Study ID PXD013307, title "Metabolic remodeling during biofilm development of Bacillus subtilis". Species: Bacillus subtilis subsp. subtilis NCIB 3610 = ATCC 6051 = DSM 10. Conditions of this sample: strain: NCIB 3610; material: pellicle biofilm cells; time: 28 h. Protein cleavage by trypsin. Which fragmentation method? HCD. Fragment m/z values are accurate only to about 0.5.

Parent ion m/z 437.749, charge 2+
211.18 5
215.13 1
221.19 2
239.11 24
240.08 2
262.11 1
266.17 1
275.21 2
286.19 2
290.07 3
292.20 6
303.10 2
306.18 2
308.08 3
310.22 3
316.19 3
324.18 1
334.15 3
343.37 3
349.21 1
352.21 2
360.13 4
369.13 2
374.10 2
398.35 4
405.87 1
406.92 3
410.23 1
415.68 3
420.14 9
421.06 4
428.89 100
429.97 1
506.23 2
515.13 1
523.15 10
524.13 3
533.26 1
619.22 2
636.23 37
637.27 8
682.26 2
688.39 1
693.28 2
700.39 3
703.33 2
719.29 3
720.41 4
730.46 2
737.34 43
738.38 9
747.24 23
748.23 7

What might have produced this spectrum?
HTLYGKR
Match confidence: 99%

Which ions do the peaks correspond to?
[(360.13, "y3"), (523.15, "y4"), (636.23, "y5"), (737.34, "y6"), (369.13, "y6^2"), (239.11, "b2"), (352.21, "b3"), (700.39, "b6"), (506.23, "y4-NH3"), (619.22, "y5-NH3"), (719.29, "y6-H2O"), (334.15, "b3-H2O"), (682.26, "b6-H2O"), (428.89, "precursor-H2O^2"), (524.13, "y4 isotope"), (637.27, "y5 isotope"), (738.38, "y6 isotope")]

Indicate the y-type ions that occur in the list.
y3, y4, y5 and y6.

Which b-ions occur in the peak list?
b2, b3 and b6.

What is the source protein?
Small ribosomal subunit protein uS17 (rpsQ, P12874), residues 33 to 39.